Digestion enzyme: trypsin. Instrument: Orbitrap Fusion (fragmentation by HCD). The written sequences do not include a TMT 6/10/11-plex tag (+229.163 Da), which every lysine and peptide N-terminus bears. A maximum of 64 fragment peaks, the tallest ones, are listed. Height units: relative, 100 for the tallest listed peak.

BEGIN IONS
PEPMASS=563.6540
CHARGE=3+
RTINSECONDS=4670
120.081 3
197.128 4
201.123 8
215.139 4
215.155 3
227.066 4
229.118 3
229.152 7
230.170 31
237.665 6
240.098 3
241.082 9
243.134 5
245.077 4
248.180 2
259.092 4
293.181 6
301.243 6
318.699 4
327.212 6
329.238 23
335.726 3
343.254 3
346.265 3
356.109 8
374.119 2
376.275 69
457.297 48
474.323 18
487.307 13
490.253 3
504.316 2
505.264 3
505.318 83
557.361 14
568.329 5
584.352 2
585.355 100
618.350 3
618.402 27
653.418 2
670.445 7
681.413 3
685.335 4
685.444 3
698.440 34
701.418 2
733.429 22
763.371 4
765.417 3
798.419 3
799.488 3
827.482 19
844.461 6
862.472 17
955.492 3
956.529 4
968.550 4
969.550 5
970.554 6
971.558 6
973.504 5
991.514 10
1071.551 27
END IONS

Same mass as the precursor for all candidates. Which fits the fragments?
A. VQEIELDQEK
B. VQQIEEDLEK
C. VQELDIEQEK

Candidate B, VQQIEEDLEK. How many b and y ions match? 4 for A, 13 for B and 4 for C.

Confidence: 0.99
Annotated peaks: {"376.28": "y1", "505.32": "y2", "618.40": "y3", "733.43": "y4", "862.47": "y5", "991.51": "y6", "329.24": "b1", "457.30": "b2", "585.36": "b3", "698.44": "b4", "827.48": "b5", "956.53": "b6", "1071.55": "b7", "487.31": "y2-H2O", "844.46": "y5-H2O", "973.50": "y6-H2O", "568.33": "b3-NH3", "681.41": "b4-NH3", "301.24": "a1", "557.36": "a3", "670.45": "a4", "799.49": "a5", "201.12": "internal DL-CO", "215.14": "internal IE-CO", "227.07": "internal ED-H2O", "229.12": "internal DL", "241.08": "internal EE-H2O", "243.13": "internal IE", "245.08": "internal ED", "259.09": "internal EE", "356.11": "internal EED-H2O", "374.12": "internal EED", "230.17": "tag ion"}